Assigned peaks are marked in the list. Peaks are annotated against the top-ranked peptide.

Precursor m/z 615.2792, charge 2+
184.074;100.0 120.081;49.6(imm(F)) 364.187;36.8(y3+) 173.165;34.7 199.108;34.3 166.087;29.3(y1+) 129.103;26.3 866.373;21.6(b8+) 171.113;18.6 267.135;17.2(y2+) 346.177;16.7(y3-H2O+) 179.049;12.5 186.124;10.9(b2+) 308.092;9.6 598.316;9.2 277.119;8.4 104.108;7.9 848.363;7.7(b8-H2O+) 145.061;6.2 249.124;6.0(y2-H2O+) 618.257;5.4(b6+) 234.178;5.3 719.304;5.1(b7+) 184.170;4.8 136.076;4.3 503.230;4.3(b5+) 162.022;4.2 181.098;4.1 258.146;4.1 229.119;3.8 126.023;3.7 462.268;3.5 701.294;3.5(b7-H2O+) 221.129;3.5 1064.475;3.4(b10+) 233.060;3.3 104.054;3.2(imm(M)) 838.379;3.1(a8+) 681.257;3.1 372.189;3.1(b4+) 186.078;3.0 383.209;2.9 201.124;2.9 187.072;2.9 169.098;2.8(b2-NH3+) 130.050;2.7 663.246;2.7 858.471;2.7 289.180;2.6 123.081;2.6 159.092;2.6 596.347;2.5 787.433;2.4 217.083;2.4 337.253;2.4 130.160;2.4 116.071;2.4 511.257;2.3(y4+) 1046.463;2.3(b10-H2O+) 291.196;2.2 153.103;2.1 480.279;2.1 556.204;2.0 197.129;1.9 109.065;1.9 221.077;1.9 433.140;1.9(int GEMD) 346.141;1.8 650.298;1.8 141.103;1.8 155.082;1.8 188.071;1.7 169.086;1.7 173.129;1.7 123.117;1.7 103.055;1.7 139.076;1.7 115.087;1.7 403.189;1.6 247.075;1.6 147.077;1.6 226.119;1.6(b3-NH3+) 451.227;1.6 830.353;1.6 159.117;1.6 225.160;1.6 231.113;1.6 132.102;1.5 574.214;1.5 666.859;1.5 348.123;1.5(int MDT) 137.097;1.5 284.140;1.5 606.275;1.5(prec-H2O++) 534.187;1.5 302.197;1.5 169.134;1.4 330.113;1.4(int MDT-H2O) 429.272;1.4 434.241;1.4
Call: GKGEMDTFPTF - almost certain, 99%
Modified residues: none | Molecular formula: C55H80N12O18S | Bonds covered: 8 of 10 | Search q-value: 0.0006 | Organism: Mus musculus | Order taken from the database: G1-K2, G3-E4

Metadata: The sample was taken from Mus musculus. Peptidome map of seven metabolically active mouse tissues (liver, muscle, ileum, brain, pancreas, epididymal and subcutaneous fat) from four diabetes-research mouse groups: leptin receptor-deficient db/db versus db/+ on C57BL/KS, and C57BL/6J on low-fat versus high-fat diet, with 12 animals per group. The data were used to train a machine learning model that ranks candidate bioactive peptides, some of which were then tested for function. Heat-stabilized tissue extracted with 0.5% acetic acid or 6 M urea, 10 kDa MWCO filtration, C8 StageTips, no reduction/alkylation; nano-LC C18 160 min gradient on Q Exactive/QE HF, top6 HCD DDA. Enzyme field: none; sample not digested. Frag. method: HCD.